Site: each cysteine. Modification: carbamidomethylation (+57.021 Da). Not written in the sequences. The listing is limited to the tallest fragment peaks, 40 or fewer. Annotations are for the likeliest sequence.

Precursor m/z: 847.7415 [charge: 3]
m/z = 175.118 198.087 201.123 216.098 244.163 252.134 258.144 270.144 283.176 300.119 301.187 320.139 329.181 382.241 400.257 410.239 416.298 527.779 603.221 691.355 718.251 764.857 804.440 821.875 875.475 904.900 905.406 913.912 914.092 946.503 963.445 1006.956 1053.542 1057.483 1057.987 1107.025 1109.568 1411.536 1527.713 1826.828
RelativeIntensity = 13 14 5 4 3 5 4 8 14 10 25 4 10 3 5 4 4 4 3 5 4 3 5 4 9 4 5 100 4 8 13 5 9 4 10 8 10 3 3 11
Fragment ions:
175.118	y1 +R
416.298	y3 +IK
691.355	y5 +CD
804.440	y6 +L
875.475	y7 +A
946.503	y8 +A
1109.568	y9 +Y
1527.713	y13
821.875	y14++ +D
1826.828	y16 +PS
913.912	y16++
963.445	y17++ +V
1006.956	y18++ +S
1057.483	y19++ +T
1107.025	y20++ +V
216.098	b3 +GTG
329.181	b4 +I
904.900	y16-H2O++
905.406	y16-NH3++
198.087	b3-H2O
410.239	b5-H2O
301.187	a4
201.123	int VT
300.119	int PSD
603.221	int PSDSTD
1057.987	y19++ isotope
Sequence: GTGIVTSVPSDSTDDYAALCDIKR - high
Molecular formula: C106H173N29O41S
Explained intensity: 80%
Bond coverage: 15 of 23
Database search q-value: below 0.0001
Protein match: leucine--tRNA ligase (TRIADDRAFT_61696, B3SBQ2)
Order not shown by the fragments: G1-G3, P9-S10, S12-D15, C20-D21, I22-K23

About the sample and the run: Taxon: Trichoplax sp. H2. Conditions of this sample: material: whole animals. Proteolysis was carried out with trypsin. Fragmentation: HCD; instrument: Q Exactive.